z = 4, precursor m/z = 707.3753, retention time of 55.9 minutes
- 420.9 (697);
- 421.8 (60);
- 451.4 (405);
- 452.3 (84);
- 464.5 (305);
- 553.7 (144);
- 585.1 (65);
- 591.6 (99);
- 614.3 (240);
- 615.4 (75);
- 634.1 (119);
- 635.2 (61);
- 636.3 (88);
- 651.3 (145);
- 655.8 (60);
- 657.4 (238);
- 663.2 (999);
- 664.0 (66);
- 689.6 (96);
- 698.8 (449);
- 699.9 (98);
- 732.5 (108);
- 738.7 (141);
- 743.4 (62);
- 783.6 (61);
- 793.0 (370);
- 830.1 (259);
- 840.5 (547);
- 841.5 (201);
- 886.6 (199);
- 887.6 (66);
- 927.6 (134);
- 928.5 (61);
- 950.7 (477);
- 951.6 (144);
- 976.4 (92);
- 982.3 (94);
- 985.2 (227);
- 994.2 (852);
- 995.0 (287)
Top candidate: K[TMTpro]HQELQAMQMELQSPEYK[TMTpro]
Confidence: highly likely
Also possible: [TMTpro]-KHQELQAMQMELQSPEYK[TMTpro] - less likely
The peaks do not settle the modification site.
Modified residues: a TMTpro tag on K1 and a TMTpro tag on K18; Calculated monoisotopic mass: 2825.4701 Da; Mass error: +0.7 ppm; From protein: ALK tyrosine kinase receptor (ALK, Q9UM73); Taxon: Homo sapiens; Stretches of unproven order: K1-M8, Q9-E11
Ions assigned (first sequence): [(420.9, "y4++"), (451.4, "y1"), (452.3, "y1 iso1"), (464.5, "y5++"), (585.1, "y7++"), (591.6, "b12+++"), (614.3, "y2"), (615.4, "y2 iso1"), (634.1, "b13+++"), (636.3, "b8++"), (663.2, "b14+++"), (738.7, "b16+++"), (743.4, "y3"), (793.0, "b17+++"), (830.1, "b11++"), (840.5, "y4"), (841.5, "y4 iso1"), (886.6, "b12++"), (927.6, "y5"), (928.5, "y5 iso1"), (950.7, "b13++"), (985.2, "b14-H2O++"), (994.2, "b14++")]

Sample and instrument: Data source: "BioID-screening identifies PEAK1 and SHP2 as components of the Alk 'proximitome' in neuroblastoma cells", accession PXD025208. The sample originates from Homo sapiens. Streptavidin pull-down of biotinylated proteins, on-bead LysC/trypsin digestion, TMTpro 16-plex labelling, high-pH reversed-phase fractionation into 5 fractions; nanoLC C18 on Orbitrap Fusion Lumos, SPS-MS3 reporter quantitation. Sample details: strain: neuroblastoma cell line expressing inducible ALK-BirA*; material: cells; extract: streptavidin pull-down of biotinylated proteins. The proteins had been digested by trypsin. Precursors were fragmented using CID; instrument: Orbitrap Fusion Lumos. The fragment scans are low resolution (about ±0.5 m/z).